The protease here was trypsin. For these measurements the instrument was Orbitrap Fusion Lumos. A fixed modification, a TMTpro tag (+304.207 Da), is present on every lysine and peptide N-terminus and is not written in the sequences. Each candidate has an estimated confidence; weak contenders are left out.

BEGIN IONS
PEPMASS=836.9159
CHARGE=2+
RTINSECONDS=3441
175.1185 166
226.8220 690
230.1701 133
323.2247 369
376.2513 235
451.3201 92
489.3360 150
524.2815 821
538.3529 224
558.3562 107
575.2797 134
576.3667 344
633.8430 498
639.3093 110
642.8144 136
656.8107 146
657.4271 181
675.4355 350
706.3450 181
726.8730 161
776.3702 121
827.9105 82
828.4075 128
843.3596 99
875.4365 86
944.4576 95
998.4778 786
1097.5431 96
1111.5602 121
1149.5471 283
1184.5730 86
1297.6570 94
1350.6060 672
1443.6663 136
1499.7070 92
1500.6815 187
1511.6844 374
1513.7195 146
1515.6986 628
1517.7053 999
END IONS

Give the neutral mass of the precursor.
With 1.00728 as the proton mass, (m/z − 1.00728) × 2 = 1671.817 Da.

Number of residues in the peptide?
12 amino acid residues.

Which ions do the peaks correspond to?
y(1) (175.1185) | y(4) (524.2815) | b(8)^2+ (575.2797) | y(5) (639.3093) | b(9)^2+ (656.8107) | b(10)^2+ (706.3450) | y(6) (776.3702) | precursor-H2O^2+ (827.9105) | precursor-NH3^2+ (828.4075) | y(7) (875.4365) | y(8)-H2O (944.4576) | b(8) (1149.5471)

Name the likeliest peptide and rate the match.
GYADSVHDYVSR
P(correct): 99%

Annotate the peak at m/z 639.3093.
Identity of m/z 639.3093: y(5) - the last 5 residues (DYVSR), charge 1+.